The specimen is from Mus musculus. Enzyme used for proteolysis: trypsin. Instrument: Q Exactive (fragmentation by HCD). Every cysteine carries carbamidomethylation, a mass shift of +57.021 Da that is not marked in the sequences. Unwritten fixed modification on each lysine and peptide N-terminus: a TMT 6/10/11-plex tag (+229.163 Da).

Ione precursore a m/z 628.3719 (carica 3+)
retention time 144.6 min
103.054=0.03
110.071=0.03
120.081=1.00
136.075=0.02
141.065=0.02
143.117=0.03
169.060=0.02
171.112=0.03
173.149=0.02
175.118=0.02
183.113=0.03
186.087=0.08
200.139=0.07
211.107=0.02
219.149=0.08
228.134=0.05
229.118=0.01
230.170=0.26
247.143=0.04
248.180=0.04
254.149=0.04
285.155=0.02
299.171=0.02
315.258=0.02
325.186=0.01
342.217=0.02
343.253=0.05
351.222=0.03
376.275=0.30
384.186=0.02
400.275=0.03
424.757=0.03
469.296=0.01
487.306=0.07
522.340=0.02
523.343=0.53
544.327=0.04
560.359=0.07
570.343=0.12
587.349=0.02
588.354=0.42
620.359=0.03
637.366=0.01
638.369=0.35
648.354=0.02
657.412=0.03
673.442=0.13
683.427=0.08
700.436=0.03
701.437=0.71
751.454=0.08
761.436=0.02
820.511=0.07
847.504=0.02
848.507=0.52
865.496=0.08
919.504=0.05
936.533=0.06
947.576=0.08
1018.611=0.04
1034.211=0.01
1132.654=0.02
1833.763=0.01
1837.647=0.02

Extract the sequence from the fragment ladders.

The 3+ precursor at m/z 628.3719 corresponds to a neutral mass of 1882.094 Da.

With water plus a proton (19.018) as the starting point, the y ladder from the C-terminus reads:
y1 376.275: +357.257 = K(+229.16)
y2 523.343: +147.068 = F
y3 638.369: +115.026 = D
y4 751.454: +113.085 = L/I
y5 865.496: +114.042 = N
y6 936.533: +71.037 = A
From the end of the y ladder to the whole peptide (MH+): 946.57 = a stretch that the mass alone does not identify

b series, N-terminal residue first, counted from a proton (1.007):
b1 343.253: +342.246 = L/I with the terminal +229.16
b2 400.275: +57.022 = G
b3 487.306: +87.031 = S
b4 588.354: +101.048 = T
b5 701.437: +113.083 = L/I
b6 848.507: +147.070 = F
b7 947.576: +99.069 = V
b8 1018.611: +71.035 = A
b9 1132.654: +114.043 = N

The peptide assignment is LGSTIFVANLDFK, for which the calculated mass is 1882.097 Da. Caveat: nothing in these steps tells L from I.

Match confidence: very high
Annotated peaks: 376.275 (y1); 523.343 (y2); 638.369 (y3); 751.454 (y4); 865.496 (y5); 936.533 (y6); 343.253 (b1); 400.275 (b2); 487.306 (b3); 588.354 (b4); 701.437 (b5); 848.507 (b6); 947.576 (b7); 1018.611 (b8); 1132.654 (b9); 620.359 (y3-H2O); 919.504 (y6-NH3); 469.296 (b3-H2O); 570.343 (b4-H2O); 683.427 (b5-H2O); 315.258 (a1); 560.359 (a4); 673.442 (a5); 820.511 (a6); 143.117 (internal VA-CO); 171.112 (internal VA); 186.087 (internal AN); 200.139 (internal NL-CO); 219.149 (internal FV-CO); 228.134 (internal NL); 229.118 (internal LD); 247.143 (internal FV); 285.155 (internal VAN); 299.171 (internal ANL); 120.081 (imm F); 230.170 (cleaved tag)